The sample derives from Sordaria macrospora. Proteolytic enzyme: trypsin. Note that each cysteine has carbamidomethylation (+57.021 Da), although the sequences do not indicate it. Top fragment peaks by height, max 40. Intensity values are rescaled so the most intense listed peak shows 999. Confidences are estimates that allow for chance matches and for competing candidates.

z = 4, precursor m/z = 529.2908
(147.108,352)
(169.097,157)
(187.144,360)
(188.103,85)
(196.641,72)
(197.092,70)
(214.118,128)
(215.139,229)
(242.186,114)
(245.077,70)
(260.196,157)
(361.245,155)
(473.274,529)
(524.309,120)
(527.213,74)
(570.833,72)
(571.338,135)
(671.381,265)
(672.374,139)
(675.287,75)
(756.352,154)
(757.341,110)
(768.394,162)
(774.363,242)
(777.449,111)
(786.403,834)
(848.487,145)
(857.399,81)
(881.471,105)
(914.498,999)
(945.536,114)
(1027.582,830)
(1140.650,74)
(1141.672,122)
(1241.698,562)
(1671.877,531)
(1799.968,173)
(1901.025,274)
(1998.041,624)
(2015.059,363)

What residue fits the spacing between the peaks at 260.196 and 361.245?
Gap: 101.049 | Match: threonine (T) | Residue mass: 101.048

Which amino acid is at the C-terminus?
K = lysine.

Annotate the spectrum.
{"260.196": "y2 +LK", "361.245": "y3 +T", "524.309": "y4 +Y", "671.381": "y5 +F", "786.403": "y6 +D", "914.498": "y7 +K", "1027.582": "y8 +L", "1140.650": "y9 +L", "570.833": "y9^2+", "1241.698": "y10 +T", "1671.877": "y14", "1799.968": "y15 +K", "1901.025": "y16 +T", "2015.059": "y17 +N", "214.118": "b2 +VN", "774.363": "b7", "242.186": "y2-H2O", "768.394": "y6-H2O", "1998.041": "y17-NH3", "197.092": "b2-NH3", "756.352": "b7-H2O", "757.341": "b7-NH3", "187.144": "internal TL-CO", "215.139": "internal TL", "245.077": "internal DE", "527.213": "internal DFYT"}

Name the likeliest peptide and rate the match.
VNTKDESVTLLKDFYTLK
Estimated confidence: 99%